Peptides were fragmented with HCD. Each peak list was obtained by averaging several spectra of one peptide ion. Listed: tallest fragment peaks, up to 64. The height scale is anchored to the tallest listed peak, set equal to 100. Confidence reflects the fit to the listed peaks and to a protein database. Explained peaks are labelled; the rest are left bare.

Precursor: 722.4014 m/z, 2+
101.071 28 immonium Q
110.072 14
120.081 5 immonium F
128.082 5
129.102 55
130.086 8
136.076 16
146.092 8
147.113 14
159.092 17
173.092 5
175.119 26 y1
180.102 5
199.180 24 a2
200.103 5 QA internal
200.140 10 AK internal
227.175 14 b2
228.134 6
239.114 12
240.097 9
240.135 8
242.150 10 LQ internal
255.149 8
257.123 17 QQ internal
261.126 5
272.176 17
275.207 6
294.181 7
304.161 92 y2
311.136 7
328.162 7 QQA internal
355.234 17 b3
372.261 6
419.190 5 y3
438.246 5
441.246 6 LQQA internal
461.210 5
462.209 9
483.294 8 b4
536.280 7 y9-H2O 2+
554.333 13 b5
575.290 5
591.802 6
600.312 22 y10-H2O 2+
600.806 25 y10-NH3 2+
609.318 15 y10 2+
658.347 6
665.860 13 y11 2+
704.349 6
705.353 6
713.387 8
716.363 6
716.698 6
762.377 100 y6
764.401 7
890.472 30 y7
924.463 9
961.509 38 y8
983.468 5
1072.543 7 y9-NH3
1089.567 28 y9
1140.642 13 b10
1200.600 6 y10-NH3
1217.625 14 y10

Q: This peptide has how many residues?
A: A total of 12 residues.

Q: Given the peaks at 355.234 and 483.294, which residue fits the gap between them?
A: Gap: 128.060 | Match: glutamine (Q) | Residue mass: 128.059

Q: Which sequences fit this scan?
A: LLQQAKPFVDER
Probability: 99%

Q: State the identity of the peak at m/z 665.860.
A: m/z 665.860 is labelled y11 2+, which refers to the last 11 residues (LQQAKPFVDER), charge 2+.

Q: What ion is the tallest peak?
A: m/z 762.377 is identified as y6, representing the last 6 residues (PFVDER), charge 1+.

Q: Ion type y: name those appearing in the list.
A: y1, y2, y3, y6, y7, y8, y9, y10 and y11.